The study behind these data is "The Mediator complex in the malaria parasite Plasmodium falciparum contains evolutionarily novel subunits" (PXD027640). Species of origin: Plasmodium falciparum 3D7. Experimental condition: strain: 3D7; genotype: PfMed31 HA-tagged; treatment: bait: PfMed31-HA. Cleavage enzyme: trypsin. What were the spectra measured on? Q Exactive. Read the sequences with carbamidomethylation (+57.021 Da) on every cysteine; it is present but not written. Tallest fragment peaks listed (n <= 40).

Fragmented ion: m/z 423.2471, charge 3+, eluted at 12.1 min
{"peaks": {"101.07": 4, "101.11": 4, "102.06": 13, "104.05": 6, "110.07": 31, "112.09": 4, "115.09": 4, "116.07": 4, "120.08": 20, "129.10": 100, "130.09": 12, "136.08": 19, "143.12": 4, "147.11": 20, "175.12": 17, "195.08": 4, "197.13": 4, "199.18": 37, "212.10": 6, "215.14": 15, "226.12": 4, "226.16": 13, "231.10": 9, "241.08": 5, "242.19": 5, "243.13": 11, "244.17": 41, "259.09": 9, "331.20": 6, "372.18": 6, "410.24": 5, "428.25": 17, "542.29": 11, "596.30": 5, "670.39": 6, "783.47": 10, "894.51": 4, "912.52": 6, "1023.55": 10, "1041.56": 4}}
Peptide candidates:
#1 IIEELKNPSPK: 99%
Formula: C57H98N14O18; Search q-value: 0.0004; From protein: carbamoyl-phosphate synthase (ammonia) (PF3D7_1308200, Q8IEN3); Position in protein: 1088-1098; Residues whose order the peaks leave open: none
Labelled peaks: 147.11 = y1; 244.17 = y2; 331.20 = y3; 428.25 = y4; 542.29 = y5; 670.39 = y6; 783.47 = y7; 912.52 = y8; 1041.56 = y9; 129.10 = y1-18; 130.09 = y1-17; 226.16 = y2-18; 410.24 = y4-18; 894.51 = y8-18; 1023.55 = y9-18; 199.18 = a2; 372.18 = int(IEE); 101.11 = K immonium; 102.06 = E immonium